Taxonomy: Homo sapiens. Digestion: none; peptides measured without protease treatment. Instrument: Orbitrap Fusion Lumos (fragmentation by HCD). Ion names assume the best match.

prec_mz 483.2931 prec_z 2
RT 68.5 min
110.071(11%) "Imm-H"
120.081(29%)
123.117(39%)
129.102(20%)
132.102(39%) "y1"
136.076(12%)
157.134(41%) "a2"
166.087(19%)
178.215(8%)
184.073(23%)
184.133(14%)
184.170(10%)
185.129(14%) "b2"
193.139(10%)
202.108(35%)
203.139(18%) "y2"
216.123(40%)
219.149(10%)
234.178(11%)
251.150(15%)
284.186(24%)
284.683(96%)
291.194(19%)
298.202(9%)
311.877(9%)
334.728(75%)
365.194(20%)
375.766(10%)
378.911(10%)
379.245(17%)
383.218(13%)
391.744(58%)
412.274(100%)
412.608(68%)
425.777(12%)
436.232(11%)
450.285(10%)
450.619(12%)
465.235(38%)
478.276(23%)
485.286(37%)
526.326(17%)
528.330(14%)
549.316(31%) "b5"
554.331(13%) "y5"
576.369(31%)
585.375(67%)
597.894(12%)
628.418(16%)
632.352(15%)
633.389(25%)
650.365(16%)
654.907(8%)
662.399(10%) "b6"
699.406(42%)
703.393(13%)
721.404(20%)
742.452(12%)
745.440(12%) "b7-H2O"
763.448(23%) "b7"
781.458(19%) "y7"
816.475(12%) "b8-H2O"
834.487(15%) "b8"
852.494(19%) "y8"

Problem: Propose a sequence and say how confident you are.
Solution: LANLHITAL
Certainty: 99%
Alternative assignments: none close